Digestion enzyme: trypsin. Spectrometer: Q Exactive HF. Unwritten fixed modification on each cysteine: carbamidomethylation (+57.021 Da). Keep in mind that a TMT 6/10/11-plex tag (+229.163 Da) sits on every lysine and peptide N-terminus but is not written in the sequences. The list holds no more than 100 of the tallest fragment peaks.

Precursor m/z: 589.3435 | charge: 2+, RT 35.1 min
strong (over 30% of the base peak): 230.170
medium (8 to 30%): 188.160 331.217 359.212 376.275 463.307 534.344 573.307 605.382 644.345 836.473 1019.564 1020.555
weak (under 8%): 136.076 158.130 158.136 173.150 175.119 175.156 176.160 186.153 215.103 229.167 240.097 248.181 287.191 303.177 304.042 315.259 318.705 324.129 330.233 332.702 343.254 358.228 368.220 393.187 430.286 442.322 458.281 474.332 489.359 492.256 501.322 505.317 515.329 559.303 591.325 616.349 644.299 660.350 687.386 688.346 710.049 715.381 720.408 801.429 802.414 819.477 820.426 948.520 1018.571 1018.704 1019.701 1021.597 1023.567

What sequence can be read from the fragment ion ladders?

The uncharged mass of the precursor at m/z 589.3435 (2+) is 1176.672 Da.

y series, C-terminal residue first, counted from water plus a proton (19.018):
y1 376.275: +357.257 = K(+229.16)
y2 463.307: +87.032 = S
y3 534.344: +71.037 = A
y4 605.382: +71.038 = A
y5 720.408: +115.026 = D
y6 819.477: +99.069 = V
Beyond the last y ion, up to the whole peptide (MH+): 358.20 = E with the terminal +229.16

b series read N-terminus first; origin at a proton (1.007):
b1 359.212: +358.205 = E with the terminal +229.16
b2 458.281: +99.069 = V
b3 573.307: +115.026 = D
b4 644.345: +71.038 = A
b5 715.381: +71.036 = A
b6 802.414: +87.033 = S
Last b ion to MH+ minus water: 357.26 = K(+229.16)

The match is EVDAASK (calculated mass 1176.676 Da).

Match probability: 0.99
Identified fragments:
| m/z | ion |
|---|---|
| 376.275 | y1 |
| 463.307 | y2 |
| 534.344 | y3 |
| 605.382 | y4 |
| 720.408 | y5 |
| 819.477 | y6 |
| 359.212 | b1 |
| 458.281 | b2 |
| 573.307 | b3 |
| 644.345 | b4 |
| 715.381 | b5 |
| 802.414 | b6 |
| 331.217 | a1 |
| 430.286 | a2 |
| 616.349 | a4 |
| 687.386 | a5 |
| 230.170 | cleaved tag |